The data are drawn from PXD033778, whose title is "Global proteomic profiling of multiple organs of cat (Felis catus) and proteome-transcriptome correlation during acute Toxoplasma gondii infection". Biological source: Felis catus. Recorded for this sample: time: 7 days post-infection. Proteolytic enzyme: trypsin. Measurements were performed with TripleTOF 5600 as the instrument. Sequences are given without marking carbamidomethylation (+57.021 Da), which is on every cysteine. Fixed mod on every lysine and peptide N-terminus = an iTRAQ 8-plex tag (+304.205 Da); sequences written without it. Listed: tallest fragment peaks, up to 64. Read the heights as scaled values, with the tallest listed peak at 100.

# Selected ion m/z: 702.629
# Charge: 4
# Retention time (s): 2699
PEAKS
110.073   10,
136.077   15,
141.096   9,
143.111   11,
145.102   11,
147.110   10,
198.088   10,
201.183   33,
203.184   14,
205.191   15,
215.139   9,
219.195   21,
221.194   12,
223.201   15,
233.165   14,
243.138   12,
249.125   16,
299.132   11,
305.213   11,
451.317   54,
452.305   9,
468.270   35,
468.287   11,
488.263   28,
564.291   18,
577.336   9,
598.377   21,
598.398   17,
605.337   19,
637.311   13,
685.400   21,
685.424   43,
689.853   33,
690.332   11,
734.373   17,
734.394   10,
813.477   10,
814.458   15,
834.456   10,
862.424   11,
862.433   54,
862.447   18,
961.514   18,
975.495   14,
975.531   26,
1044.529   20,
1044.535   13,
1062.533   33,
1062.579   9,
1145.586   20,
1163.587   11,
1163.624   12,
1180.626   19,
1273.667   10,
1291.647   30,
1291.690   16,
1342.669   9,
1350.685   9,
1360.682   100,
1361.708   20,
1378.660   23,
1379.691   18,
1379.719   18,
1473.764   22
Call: YHEQLSTQSLIELFESFK
How sure: very high
Close rivals: none
Mods: only the fixed ones
Theoretical neutral mass: 2806.5003 Da
Explained intensity: 53%
Order taken from the database: L10-L13
Interpreted peaks: 1360.68 -> b9-H2O, 451.32 -> y1, 862.43 -> b4, 685.42 -> y3, 468.27 -> b1, 689.85 -> b9^2, 1062.53 -> b6, 1291.65 -> b8, 488.26 -> b5^2, 975.53 -> b5, 1473.76 -> b10-H2O, 598.38 -> y2, 1145.59 -> b7-H2O, 605.34 -> b2, 961.51 -> y5, 734.37 -> b3, 814.46 -> y4, 136.08 -> immonium Y, 1044.54 -> b6-H2O, 1163.59 -> b7, 305.21 -> intact tag, 110.07 -> immonium H, 1273.67 -> b8-H2O, 577.34 -> a2